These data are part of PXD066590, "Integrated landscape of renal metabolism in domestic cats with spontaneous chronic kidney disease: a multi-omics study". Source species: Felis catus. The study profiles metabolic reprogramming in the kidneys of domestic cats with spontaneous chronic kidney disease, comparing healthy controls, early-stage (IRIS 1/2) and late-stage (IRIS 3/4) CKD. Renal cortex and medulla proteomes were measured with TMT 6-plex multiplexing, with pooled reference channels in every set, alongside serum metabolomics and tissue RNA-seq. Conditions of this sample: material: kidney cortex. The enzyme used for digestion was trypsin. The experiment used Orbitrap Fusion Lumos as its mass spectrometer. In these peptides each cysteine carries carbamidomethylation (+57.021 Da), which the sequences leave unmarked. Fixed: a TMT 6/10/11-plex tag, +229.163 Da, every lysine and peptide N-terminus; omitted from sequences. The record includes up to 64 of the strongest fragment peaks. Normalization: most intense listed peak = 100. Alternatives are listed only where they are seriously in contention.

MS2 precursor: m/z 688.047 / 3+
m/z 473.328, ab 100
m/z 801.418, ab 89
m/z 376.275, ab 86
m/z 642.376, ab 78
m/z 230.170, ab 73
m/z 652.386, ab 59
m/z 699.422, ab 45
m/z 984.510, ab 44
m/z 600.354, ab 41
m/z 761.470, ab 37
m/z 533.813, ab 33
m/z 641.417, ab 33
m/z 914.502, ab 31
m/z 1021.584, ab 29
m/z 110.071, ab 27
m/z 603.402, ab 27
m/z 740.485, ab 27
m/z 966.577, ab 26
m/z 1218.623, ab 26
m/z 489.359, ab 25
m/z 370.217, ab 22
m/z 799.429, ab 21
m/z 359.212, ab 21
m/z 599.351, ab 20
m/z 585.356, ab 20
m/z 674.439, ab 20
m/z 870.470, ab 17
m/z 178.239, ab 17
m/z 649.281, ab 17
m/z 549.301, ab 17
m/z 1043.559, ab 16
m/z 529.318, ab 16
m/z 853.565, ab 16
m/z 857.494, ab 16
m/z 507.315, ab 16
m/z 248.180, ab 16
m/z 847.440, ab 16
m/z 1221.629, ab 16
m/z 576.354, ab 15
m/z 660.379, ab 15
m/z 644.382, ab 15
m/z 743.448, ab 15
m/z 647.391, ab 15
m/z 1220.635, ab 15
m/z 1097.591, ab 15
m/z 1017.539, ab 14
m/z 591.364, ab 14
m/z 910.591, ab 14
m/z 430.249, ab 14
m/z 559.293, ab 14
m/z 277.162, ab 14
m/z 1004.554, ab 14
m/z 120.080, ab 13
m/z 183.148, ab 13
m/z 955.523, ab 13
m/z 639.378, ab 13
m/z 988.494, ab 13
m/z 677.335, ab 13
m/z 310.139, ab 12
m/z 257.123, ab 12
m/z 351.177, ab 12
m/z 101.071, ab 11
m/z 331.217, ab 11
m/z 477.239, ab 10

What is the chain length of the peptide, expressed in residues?
Peptide length = 14 residues.

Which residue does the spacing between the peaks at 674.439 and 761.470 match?
Observed 87.031, residue mass 87.032, matched to serine (S).

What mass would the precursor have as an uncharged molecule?
Neutral mass: 2061.119 Da; formula: (m/z − 1.00728) × 3.

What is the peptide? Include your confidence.
EEAELIQQMSANIK (prob. 98%)

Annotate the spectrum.
m/z 801.418: b5
m/z 376.275: y1
m/z 230.170: intact tag
m/z 761.470: y5
m/z 914.502: b6
m/z 603.402: y3
m/z 489.359: y2
m/z 359.212: b1
m/z 674.439: y4
m/z 559.293: b3
m/z 101.071: imm(Q)
m/z 331.217: a1

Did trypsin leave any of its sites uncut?
Missed cleavages: none.

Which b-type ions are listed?
b1, b3, b5 and b6.

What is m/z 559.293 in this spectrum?
The m/z 559.293 peak is b3, meaning the first 3 residues (EEA), charge 1+.

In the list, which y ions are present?
y1, y2, y3, y4 and y5.